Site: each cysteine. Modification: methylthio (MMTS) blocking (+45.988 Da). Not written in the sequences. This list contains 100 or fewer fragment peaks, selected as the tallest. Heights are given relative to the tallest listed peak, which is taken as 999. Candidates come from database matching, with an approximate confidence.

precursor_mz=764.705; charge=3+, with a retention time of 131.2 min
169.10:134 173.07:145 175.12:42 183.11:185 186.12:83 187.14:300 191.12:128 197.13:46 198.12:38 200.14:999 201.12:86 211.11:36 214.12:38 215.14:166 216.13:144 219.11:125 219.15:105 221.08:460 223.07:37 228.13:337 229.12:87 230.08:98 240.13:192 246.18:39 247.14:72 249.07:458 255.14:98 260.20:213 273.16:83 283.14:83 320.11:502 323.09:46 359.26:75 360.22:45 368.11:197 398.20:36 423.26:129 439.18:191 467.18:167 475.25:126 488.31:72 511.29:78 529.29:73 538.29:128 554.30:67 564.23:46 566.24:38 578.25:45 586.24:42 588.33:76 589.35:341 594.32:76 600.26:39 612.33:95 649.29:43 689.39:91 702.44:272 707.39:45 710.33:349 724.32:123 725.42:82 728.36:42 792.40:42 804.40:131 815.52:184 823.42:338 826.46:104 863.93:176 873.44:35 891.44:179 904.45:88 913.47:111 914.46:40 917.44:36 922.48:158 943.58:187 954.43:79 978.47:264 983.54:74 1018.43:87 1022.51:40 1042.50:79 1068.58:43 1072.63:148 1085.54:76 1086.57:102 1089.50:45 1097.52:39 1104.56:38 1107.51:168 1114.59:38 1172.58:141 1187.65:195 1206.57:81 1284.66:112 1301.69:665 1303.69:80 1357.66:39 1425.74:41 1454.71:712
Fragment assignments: y2 +LK = 260.20, y3 +Y = 423.26, y4 +D = 538.29, y6 +GD = 710.33, y7 +L = 823.42, y8 +V = 922.48, y9 +Y = 1085.54, y10 +S = 1172.58, y12 +GQ = 1357.66, y13 +P = 1454.71, y16 2+ +GSK = 863.93, y17 2+ +V = 913.47, y19 2+ +AF = 1022.51, b2 +VC = 249.07, b3 +A = 320.11, b4 +F = 467.18, b5 +V = 566.24, b9-H2O = 917.44, a2 = 221.08, a4 = 439.18, int GSK-H2O = 255.14, int GSK = 273.16, int PGQ = 283.14, int CAF = 368.11
Sequence: VCAFVGSKPGQSYVLGDDYLK, 0.99
PTMs: only the fixed ones; Chemical formula: C103H158N24O31S2; Monoisotopic mass: 2291.0966 Da; Source protein: Protein SNQ2 (SNQ2, P32568); Location: 737-757; Taxon: Saccharomyces cerevisiae; Measured neutral mass: 2291.093 Da; Residues the ladder does not order: V1-C2, G6-K8, G10-Q11, G16-D17, L20-K21

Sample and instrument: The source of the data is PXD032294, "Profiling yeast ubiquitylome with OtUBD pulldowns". Species: Saccharomyces cerevisiae. Sample details: material: whole cell lysate, affinity pulldown eluate; medium: YPD; time: mid-exponential phase. Proteins were proteolysed with trypsin. The measurements were made on Q Exactive.